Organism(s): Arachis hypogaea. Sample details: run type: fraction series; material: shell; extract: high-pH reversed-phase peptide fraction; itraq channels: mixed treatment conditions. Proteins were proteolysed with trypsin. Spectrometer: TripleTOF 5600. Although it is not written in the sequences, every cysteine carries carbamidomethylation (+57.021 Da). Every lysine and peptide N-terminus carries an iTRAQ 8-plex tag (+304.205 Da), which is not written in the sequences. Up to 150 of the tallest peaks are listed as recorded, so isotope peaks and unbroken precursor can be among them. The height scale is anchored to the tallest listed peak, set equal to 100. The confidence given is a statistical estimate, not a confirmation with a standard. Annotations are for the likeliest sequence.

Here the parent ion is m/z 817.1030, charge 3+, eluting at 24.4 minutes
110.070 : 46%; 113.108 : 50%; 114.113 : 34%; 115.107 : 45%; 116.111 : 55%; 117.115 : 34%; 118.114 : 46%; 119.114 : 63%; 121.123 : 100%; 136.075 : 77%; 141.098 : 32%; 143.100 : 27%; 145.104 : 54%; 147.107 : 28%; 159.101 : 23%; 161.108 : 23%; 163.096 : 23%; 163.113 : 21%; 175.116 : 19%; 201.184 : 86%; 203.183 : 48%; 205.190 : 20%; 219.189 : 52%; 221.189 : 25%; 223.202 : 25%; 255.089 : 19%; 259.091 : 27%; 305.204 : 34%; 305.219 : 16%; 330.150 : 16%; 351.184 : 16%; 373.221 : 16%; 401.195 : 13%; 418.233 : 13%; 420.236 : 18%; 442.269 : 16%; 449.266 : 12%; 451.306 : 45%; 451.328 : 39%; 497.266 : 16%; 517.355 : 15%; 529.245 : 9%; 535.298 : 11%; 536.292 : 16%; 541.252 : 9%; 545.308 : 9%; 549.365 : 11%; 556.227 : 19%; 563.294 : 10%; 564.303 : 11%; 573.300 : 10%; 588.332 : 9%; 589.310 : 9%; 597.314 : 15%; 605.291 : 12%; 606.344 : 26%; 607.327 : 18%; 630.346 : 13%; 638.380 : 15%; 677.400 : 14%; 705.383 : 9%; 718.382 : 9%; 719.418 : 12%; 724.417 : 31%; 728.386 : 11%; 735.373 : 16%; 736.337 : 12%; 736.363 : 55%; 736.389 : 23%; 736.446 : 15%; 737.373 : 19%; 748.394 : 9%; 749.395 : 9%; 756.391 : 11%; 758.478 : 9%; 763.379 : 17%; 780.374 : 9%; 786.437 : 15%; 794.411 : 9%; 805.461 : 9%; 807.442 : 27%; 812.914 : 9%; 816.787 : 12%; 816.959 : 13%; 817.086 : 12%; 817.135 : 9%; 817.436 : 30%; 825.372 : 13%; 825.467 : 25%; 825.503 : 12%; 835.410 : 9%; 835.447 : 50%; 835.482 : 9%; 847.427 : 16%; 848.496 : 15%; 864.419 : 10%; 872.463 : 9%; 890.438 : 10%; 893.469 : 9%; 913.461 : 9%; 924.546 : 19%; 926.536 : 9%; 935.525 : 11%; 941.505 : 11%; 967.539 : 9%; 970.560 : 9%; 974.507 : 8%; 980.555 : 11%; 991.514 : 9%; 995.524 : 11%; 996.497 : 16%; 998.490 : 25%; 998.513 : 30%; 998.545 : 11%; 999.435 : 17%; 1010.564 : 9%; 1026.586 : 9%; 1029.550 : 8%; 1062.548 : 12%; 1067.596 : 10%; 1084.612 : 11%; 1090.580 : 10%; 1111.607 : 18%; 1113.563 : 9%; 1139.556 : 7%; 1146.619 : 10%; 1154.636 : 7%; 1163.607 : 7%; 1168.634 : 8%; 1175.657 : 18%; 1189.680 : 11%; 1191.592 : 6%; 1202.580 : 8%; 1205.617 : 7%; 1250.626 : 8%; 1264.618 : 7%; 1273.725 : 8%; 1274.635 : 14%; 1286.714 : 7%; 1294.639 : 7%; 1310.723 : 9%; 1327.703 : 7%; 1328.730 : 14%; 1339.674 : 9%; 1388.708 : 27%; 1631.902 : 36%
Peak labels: 136.075 [imm Y]; 119.114 [tag reporter]; 116.111 [tag reporter]; 113.108 [tag reporter]; 835.447 [b(6)+]; 110.070 [imm H]; 118.114 [tag reporter]; 115.107 [tag reporter]; 114.113 [tag reporter]; 117.115 [tag reporter]; 724.417 [y(3)+]; 998.513 [b(7)+]; 1388.708 [b(11)+]; 825.467 [y(4)+]; 736.389 [b(5)+]; 924.546 [y(5)+]; 1175.657 [y(8)+]; 607.327 [b(4)+]; 1111.607 [b(8)+]; 763.379 [b(12)++]; 536.292 [b(3)+]; 1274.635 [b(9)+]; 449.266 [b(2)+]; 588.332 [y(8)++]; 913.461 [y(13)-NH3++]; 812.914 [b(13)++]
Likeliest peptide: GSSAEVYLYGGHVTSWK
P(correct): 0.99
Modified residues: only the fixed ones; Error: -1.1 ppm; Share of listed intensity explained: 29%; Backbone bonds with an ion: 12 of 16; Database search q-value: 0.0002; Measured neutral mass: 2448.287 Da; Residues the ladder does not order: G1-S2, S15-K17